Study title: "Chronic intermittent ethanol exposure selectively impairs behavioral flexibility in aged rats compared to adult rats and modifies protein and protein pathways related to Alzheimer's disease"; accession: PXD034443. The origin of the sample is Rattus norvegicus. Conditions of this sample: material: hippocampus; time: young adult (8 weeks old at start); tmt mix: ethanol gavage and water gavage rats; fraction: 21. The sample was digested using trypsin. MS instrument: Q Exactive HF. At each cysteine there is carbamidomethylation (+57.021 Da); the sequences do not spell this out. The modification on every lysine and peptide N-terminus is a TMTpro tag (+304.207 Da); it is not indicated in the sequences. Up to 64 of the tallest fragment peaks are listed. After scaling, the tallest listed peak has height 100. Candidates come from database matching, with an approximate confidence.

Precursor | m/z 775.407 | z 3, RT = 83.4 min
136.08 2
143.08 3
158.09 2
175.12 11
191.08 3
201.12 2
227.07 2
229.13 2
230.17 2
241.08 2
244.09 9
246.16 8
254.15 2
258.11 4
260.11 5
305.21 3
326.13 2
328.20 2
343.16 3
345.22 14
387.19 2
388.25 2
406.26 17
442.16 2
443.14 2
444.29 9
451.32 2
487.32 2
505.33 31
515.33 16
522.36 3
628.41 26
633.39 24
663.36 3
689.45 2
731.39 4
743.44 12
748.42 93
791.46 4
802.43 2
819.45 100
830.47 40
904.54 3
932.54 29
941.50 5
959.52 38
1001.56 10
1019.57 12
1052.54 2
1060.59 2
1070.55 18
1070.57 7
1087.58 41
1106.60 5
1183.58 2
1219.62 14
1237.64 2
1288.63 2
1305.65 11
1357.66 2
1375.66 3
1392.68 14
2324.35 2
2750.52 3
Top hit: TVQDALSSMQESDIAVVAR 0.99
Mods: only the fixed ones; Molecular formula: C91[13C]7H167N25[15N]2O35S; Calculated monoisotopic mass: 2323.2014 Da; Share of listed intensity explained: 92%; Bond coverage: 18 of 18; Protein match: Apolipoprotein C-III (Apoc3, A0ABK0LZU0); Position in protein: 99-117; Residues the ladder does not order: none
Marked peaks: b5 = 819.45 | b4 = 748.42 | y10 = 1087.58 | y8 = 830.47 | y9 = 959.52 | b2 = 505.33 | b6 = 932.54 | y6 = 628.41 | b3 = 633.39 | y10-NH3 = 1070.55 | b1 = 406.26 | y5 = 515.33 | y3 = 345.22 | b9-H2O = 1219.62 | y13 = 1392.68 | y7 = 743.44 | b7 = 1019.57 | y1 = 175.12 | y12 = 1305.65 | b7-H2O = 1001.56 | y4 = 444.29 | int QD = 244.09 | y2 = 246.16 | int MQ = 260.11 | y9-H2O = 941.50 | b8 = 1106.60 | int QE = 258.11 | b4-NH3 = 731.39 | a5 = 791.46 | a6 = 904.54 | int VQD = 343.16 | y13-NH3 = 1375.66 | cleaved tag = 305.21 | y2-NH3 = 229.13 | b2-H2O = 487.32 | y12-NH3 = 1288.63 | b9 = 1237.64 | int DALS = 387.19 | b5-NH3 = 802.43 | y3-NH3 = 328.20 | int LS = 201.12 | y1-NH3 = 158.09